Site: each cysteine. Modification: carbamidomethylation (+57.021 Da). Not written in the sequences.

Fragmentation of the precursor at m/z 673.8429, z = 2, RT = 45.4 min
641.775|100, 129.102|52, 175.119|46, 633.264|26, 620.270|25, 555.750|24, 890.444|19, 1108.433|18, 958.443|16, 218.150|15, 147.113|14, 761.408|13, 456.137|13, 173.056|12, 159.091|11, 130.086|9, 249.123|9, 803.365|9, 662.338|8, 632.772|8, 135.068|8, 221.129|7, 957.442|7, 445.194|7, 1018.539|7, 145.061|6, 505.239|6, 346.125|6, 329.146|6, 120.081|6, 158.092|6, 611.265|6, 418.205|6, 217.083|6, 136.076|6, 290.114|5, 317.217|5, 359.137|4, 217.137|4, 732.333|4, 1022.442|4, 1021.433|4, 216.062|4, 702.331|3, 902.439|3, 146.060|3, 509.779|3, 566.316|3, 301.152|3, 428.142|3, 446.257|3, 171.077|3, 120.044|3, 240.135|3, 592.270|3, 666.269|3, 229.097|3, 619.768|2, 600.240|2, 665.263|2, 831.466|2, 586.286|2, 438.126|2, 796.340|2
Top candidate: (carb)-GDLKEVSEEVAK
Reliability: 85%
Close rivals: none found
Mods: carbamylation on the N-terminus | Molecular formula: C56H95N15O23 | Calculated monoisotopic mass: 1345.6725 Da | Precursor mass error: -0.9 ppm | Cleavages seen: 9 of 11 | Measured neutral mass: 1345.671 Da
Ion assignments: y1 +K = 147.113, y2 +A = 218.150, y3 +V = 317.217, y4 +E = 446.257, y6 +SE = 662.338, y7 +V = 761.408, y8 +E = 890.444, y9 +K = 1018.539, y9++ = 509.779, y10++ +L = 566.316, b2 +(carb)-GD = 216.062, b3 +L = 329.146, b5 +KE = 586.286, y1-H2O = 129.102, y1-NH3 = 130.086, b11-NH3++ = 592.270, a3 = 301.152

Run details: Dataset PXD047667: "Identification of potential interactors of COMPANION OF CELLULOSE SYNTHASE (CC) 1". Source organism: Arabidopsis thaliana. 10-day liquid-grown seedlings; microsomal fraction, GFP-Trap agarose immunoprecipitation, on-bead trypsin digestion, C18 desalting; LC-MS/MS on Q Exactive HF. Conditions of this sample: material: seedlings; time: 10 days growth; medium: liquid half-strength Murashige and Skoog with 1% sucrose; extract: microsomal fraction, anti-GFP immunoprecipitation. Proteolysis was carried out with trypsin. MS instrument: Q Exactive HF | fragmentation: HCD.